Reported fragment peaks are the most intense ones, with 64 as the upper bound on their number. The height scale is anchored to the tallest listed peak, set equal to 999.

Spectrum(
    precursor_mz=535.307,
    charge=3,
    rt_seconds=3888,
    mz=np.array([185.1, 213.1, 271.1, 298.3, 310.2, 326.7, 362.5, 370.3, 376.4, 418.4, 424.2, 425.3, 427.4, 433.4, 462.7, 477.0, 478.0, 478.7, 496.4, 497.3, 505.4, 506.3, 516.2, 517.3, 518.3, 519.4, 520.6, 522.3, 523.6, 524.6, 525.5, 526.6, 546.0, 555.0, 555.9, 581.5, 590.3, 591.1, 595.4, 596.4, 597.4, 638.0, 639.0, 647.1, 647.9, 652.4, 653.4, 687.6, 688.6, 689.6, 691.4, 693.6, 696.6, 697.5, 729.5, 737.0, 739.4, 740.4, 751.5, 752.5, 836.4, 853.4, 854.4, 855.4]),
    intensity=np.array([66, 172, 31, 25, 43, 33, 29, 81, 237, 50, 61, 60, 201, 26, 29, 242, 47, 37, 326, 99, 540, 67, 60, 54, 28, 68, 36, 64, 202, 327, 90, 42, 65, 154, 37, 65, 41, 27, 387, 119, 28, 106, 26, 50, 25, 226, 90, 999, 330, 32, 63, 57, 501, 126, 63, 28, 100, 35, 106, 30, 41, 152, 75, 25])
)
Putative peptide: IVVLAVGVNSLDNYK
Estimated confidence: 0.99
Modified residues: none | Molecular formula: C73H122N18O22 | Calculated monoisotopic mass: 1602.8981 Da | Backbone bonds with an ion: 9 of 14 | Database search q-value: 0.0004 | Neutral mass: 1602.899 Da
Fragment matches:
310.2 y2
370.3 y6(2+)
376.4 b8(2+)
424.2 y3
427.4 y7(2+)
477.0 b10(2+) or y8(2+)
496.4 b5
497.3 b5 13C
505.4 y9(2+)
524.6 b11-18(2+)
555.0 y10(2+)
590.3 y11(2+)
595.4 b6
596.4 b6 13C
638.0 y12-18(2+)
652.4 y5
653.4 y5 13C
696.6 y13(2+)
739.4 y6
740.4 y6 13C
751.5 b8
752.5 b8 13C
853.4 y7
854.4 y7 13C

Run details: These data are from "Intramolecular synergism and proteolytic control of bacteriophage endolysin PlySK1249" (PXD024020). The study covers Streptococcus agalactiae FSL S3-026 and Streptococcus dysgalactiae subsp. equisimilis SK1249. Peptidoglycan digests were filtered (5 kDa) and C18-desalted; gel bands and FASP-digested fractions were trypsin-digested. Nano-LC C18 reversed phase, data-dependent HCD on Q Exactive Plus or Orbitrap Fusion. Cleavage enzyme: trypsin. Fragment tolerance: 0.5 m/z.